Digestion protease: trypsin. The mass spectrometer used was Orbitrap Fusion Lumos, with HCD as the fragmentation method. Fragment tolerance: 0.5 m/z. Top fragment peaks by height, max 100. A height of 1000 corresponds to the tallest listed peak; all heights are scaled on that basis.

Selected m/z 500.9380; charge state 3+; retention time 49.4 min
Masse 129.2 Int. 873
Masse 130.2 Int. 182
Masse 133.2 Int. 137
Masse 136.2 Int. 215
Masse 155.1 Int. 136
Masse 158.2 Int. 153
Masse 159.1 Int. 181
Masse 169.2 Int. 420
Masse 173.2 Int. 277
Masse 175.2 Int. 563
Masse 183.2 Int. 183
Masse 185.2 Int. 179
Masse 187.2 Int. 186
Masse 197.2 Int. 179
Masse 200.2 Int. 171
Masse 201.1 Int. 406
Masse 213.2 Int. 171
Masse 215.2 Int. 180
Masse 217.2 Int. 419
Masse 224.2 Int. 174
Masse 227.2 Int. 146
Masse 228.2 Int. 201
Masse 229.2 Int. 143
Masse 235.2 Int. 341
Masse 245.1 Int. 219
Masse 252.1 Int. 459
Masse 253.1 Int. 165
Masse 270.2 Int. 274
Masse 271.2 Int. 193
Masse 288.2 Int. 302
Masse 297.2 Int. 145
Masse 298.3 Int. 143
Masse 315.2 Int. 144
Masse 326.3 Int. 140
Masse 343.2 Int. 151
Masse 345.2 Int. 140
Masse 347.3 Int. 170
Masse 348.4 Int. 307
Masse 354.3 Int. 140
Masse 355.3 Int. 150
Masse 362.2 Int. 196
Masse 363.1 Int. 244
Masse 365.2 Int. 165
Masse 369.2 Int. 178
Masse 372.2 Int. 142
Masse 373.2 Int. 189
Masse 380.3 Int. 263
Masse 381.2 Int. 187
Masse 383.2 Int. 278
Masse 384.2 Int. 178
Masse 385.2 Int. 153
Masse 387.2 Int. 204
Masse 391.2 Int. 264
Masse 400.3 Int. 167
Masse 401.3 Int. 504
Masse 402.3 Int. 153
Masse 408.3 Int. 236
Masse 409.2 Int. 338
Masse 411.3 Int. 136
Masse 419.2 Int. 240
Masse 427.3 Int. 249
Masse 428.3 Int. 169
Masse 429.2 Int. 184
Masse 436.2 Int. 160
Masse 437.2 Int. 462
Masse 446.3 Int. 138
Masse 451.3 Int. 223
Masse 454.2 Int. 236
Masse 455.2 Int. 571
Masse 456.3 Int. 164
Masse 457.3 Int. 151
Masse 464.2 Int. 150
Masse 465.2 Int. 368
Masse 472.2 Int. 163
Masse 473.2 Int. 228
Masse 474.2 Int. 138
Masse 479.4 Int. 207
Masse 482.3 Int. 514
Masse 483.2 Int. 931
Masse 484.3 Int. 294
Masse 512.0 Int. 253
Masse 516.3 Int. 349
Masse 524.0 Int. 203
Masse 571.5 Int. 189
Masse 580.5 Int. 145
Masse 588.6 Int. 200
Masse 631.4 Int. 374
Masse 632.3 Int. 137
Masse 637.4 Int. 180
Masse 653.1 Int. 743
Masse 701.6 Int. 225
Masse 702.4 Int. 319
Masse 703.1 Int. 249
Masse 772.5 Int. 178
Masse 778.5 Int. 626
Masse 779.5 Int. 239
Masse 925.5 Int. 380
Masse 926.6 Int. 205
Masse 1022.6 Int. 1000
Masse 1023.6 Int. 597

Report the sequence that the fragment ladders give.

The neutral mass is 1499.792 Da for the 3+ precursor at m/z 500.9380.

y series, C-terminal residue first, counted from water plus a proton (19.018):
y1 175.2: +156.2 = R
y2 288.2: +113.0 = L/I
y3 401.3: +113.1 = L/I
y4 516.3: +115.0 = D
y5 631.4: +115.1 = D
y6 778.5: +147.1 = F
y7 925.5: +147.0 = F
y8 1022.6: +97.1 = P
From the last y ion up to MH+: 478.2 = a gap (residues unknown)

b series read N-terminus first; origin at a proton (1.007):
b2 228.2: +227.2 = maybe A + R, or K/Q + V, or L/I + N; order not shown
b4 479.4: +251.2 = maybe H + N; order not shown

The steps fix [gap 227.2][gap 251.2]PFFDDLLR, where a mass stands for residues that they leave open. L stands for leucine or isoleucine, which have the same mass.

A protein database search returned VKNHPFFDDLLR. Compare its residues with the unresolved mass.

VK weighs 227.163, for the gap of 227.2.
NH weighs 251.102, for the gap of 251.2.
Calculated mass 1499.788 Da; observed 1499.792 Da.

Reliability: confident
Peak identities:
y1	175.2
y2	288.2
y3	401.3
y4	516.3
y5	631.4
y6	778.5
y7	925.5
y8	1022.6
y8(2+)	512.0
y9(2+)	580.5
y10(2+)	637.4
y11(2+)	701.6
b2	228.2
b4	479.4
b6(2+)	362.2
y1-NH3	158.2
y2-H2O	270.2
a2	200.2
y3+i	402.3
y5+i	632.3
y6+i	779.5
y7+i	926.6
y8+i	1023.6